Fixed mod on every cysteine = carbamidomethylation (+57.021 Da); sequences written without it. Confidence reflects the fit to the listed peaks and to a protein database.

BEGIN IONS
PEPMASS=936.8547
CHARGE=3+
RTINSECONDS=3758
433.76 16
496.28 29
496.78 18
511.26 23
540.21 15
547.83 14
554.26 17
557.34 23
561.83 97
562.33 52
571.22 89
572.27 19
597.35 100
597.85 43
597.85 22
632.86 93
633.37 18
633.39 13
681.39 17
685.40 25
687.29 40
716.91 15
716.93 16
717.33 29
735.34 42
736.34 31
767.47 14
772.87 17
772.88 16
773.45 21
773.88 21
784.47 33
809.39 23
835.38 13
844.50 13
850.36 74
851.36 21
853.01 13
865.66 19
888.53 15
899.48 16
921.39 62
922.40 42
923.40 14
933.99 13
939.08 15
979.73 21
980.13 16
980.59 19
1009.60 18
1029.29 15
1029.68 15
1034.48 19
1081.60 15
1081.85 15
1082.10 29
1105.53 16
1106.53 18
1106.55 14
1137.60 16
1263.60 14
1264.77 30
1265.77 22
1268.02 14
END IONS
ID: RVVQLAVVSGIAAPAISAALAYFDSYR
Probability: 0.99
Could also be: none in contention
Mods: none | Monoisotopic mass: 2807.5334 Da | Error: +3.2 ppm | Matched intensity: 44% | From protein: 6-phosphogluconate dehydrogenase, decarboxylating (gnd, B2NIV9) | Location: 410-436 | Stretches of unproven order: R1-V8, S9-G10, S17-A18, D24-R27
Fragment annotation:
ion	m/z
y4+	540.21
y5+ +F	687.29
y6+ +Y	850.36
y7+ +A	921.39
y8+ +L	1034.48
y9+ +A	1105.53
y11+ +SA	1263.60
y14++ +PAI	772.87
b8+	865.66
b10+ +SG	1009.60
b11++ +I	561.83
b12++ +A	597.35
b13+ +A	1264.77
b13++	632.86
b14++ +P	681.39
b15++ +A	716.93
b21++	980.13
y6+ 13C	851.36
y7+ 13C	922.40
b13+ 13C	1265.77

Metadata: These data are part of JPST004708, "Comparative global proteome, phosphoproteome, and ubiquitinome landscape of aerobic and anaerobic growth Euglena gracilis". Species sampled: Euglena gracilis. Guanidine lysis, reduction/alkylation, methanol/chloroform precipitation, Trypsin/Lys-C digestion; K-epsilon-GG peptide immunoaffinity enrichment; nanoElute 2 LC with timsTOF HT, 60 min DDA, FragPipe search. The sample: strain: NIES-48; material: cells; treatment: anaerobic (sealed, dark, no shaking, 2 days); medium: nitrogen-free modified Cramer-Myers medium pH 3.5; extract: K-epsilon-GG ubiquitin remnant peptide enrichment; method: timsTOF HT, 60 min gradient, DDA. Digestion protease: trypsin. Fragment tolerance: 0.5 m/z.